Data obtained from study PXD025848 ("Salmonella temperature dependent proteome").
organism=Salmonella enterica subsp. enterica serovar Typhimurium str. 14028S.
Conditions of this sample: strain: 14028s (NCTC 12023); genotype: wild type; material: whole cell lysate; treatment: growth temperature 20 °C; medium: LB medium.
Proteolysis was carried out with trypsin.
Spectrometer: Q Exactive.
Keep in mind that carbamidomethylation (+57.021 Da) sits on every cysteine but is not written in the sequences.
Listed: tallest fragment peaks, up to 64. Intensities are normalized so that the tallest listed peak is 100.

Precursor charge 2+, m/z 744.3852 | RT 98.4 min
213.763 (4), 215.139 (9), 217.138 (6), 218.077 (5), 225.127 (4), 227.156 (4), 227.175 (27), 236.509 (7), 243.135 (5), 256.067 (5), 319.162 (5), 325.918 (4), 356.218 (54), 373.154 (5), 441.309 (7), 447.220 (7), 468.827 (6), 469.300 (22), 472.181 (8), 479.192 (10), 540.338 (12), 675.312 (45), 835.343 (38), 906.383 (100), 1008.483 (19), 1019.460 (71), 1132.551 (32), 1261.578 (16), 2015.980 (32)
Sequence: LLEIIACPVCN(+0.98)GK - 95%
Modified residues: deamidation on N11 | Formula: C64H110N16O20S2 | Precursor error: +2.3 ppm | Intensity explained: 78% | Backbone bonds with an ion: 8 of 12 | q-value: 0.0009 | Neutral mass: 1486.756 Da
Peak assignments:
319.162	y3 +N(+0.98)GK
479.192	y4 +C
675.312	y6 +PV
835.343	y7 +C
906.383	y8 +A
1019.460	y9 +I
1132.551	y10 +I
1261.578	y11 +E
227.175	b2 +LL
356.218	b3 +E
469.300	b4 +I
441.309	a4
215.139	int(LE-CO)
243.135	int(LE)